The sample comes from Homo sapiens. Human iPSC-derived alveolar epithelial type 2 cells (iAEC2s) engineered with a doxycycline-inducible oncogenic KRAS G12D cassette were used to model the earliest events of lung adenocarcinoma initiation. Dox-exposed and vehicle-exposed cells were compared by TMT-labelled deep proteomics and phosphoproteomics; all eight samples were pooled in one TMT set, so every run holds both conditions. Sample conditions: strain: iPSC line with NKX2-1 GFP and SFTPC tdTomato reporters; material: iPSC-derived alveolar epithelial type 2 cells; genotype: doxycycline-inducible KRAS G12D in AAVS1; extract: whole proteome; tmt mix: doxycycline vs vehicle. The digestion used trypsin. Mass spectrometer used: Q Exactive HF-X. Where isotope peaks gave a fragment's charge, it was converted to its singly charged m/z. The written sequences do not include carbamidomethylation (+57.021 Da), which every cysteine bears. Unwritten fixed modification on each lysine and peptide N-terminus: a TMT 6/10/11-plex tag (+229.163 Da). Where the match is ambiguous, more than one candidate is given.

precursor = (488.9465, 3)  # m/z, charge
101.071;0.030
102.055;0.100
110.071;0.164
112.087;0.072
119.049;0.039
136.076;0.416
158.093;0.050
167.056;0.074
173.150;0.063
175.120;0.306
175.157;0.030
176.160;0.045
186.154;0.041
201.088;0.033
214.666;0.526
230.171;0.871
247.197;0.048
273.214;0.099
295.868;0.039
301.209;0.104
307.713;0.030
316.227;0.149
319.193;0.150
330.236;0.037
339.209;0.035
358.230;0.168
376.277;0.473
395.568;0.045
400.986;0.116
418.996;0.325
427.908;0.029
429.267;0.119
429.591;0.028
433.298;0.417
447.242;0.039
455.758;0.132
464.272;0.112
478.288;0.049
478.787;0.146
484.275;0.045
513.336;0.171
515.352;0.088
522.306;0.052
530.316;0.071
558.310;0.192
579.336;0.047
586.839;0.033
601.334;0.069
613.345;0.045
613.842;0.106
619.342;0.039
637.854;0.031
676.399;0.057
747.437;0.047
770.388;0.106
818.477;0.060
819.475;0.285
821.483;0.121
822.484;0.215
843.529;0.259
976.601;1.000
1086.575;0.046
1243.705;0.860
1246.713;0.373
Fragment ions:
- 230.171: tag ion
- 175.120: y1
- 843.529: y5-CH4SO
- 558.310: b3
- 358.230: b1
- 316.227: y3 2+
- 429.267: b2
- 770.388: b5-CH4SO
- 102.055: imm E
- 515.352: y2-NH3
- 112.087: imm R-NH3
- 530.316: a3
- 158.093: y1-NH3
- 330.236: a1
- 101.071: imm Q
- 307.713: y3-NH3 2+
Leading candidate: QAEM(+15.99)EVKR, 90%
Precursor mass error: +0.3 ppm; Share of listed intensity explained: 26%; Backbone bonds with an ion: 5 of 7; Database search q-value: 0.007; Protein: UBX domain-containing protein 4 (UBXN4, Q92575); Protein positions: 302-309; Observed mass: 1463.818 Da; Order taken from the database: M4-E5, V6-K7